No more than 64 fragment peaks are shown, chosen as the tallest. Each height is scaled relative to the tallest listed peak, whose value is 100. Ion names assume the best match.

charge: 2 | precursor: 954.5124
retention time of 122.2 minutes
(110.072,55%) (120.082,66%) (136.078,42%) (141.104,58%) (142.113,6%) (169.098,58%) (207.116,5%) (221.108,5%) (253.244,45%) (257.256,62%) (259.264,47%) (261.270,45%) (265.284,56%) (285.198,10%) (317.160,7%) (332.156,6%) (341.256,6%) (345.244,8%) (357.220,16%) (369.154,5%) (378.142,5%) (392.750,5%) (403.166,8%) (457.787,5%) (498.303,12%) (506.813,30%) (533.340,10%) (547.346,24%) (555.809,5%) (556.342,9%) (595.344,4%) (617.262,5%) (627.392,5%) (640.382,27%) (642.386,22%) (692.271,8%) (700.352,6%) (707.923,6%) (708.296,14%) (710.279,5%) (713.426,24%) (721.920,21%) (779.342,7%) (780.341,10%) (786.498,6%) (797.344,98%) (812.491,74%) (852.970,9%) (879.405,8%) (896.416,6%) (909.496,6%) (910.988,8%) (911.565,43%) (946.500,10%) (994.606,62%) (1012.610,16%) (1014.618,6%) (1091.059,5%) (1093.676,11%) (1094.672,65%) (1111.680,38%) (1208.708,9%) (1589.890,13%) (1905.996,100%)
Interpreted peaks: 797.344 [y_7], 896.416 [y_8 +V], 642.386 [b_3 +[TMTpro]-VTH], 713.426 [b_4 +A], 812.491 [b_5 +V], 911.565 [b_6 +V], 1012.610 [b_7 +T], 506.813 [b_7++], 1111.680 [b_8 +V], 556.342 [b_8++], 640.382 [b_10++ +PA], 721.920 [b_11++ +Y], 1589.890 [b_12 +F], 779.342 [y_7-H2O], 994.606 [b_7-H2O], 1093.676 [b_8-H2O], 547.346 [b_8-H2O++], 169.098 [internal-PA], 708.296 [internal-PAYFND], 110.072 [immonium H], 120.082 [immonium F], 136.078 [immonium Y]
Ranked matches:
- [TMTpro]-VTHAVVTVPAYFNDA [0.99]
Modified residues: a TMTpro tag on the N-terminus
Chemical formula: C82[13C]7H135N19[15N]2O25
Theoretical neutral mass: 1907.0114 Da
Backbone bonds with an ion: 9 of 14
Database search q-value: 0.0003
Observed mass: 1907.010 Da
Peptide ends: one end was not made by the enzyme
Residues the ladder does not order: V1-H3, P9-A10, N13-A15

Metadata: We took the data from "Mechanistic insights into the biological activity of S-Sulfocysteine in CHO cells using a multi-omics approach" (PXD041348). Source organism: Cricetulus griseus. Sample conditions: run type: fraction series; strain: CHO-K1 GS; material: cells; extract: tryptic peptides, high pH reversed-phase fraction; fraction: fraction 3. Enzyme used for proteolysis: trypsin. Instrument = timsTOF Pro.